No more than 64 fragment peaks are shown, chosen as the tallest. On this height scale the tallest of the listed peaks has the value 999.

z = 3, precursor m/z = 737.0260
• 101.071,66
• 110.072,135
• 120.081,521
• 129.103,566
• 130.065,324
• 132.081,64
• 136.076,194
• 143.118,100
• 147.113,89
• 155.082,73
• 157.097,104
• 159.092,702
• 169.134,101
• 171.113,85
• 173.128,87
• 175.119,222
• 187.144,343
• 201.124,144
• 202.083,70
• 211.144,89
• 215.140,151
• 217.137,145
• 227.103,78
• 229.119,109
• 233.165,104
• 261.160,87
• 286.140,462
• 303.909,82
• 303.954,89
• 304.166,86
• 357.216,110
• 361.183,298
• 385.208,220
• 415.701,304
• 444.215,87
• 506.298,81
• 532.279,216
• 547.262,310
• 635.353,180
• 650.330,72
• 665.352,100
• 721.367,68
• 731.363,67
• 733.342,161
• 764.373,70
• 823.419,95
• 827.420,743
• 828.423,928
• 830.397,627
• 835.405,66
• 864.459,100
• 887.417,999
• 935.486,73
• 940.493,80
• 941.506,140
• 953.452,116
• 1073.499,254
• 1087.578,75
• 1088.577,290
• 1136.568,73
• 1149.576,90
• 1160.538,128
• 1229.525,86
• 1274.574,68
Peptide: TIKYWTAANSWGPWWGER
Match probability: 0.99
Runners-up: none
Mods: none | Chemical formula: C106H141N27O26 | Intensity explained: 42% | Backbone bonds with an ion: 13 of 17 | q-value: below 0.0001 | Source protein: Tubulointerstitial nephritis antigen-like (Tinagl1, Q99JR5) | Residues: 416-433 | Taxon: Mus musculus
Assigned peaks: 136.08 [imm. Y], 155.08 [internal-GP], 159.09 [imm. W], 175.12 [y1+], 187.14 [a2+], 202.08 [internal-NS], 215.14 [b2+], 304.17 [y2+], 361.18 [y3+], 415.70 [y6++], 444.22 [y7++], 506.30 [b4+], 547.26 [y4+], 733.34 [y5+], 830.40 [y6+], 864.46 [b7+], 887.42 [y7+], 953.45 [b16++], 1073.50 [y8+], 1136.57 [b10+], 1160.54 [y9+], 1274.57 [y10+]
Likely interfering peptide: DLGVFIPAPMAQGR [z=2] - 229.12 [b2+], 286.14 [b3+], 385.21 [b4+], 532.28 [b5+], 827.42 [y8+], 1087.58 [y10+]

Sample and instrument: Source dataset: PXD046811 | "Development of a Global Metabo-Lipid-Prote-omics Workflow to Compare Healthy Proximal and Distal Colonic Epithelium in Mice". Sample organism: Mus musculus. Digested with trypsin. The fragmentation method was HCD, and the measurements were made on Q Exactive HF-X.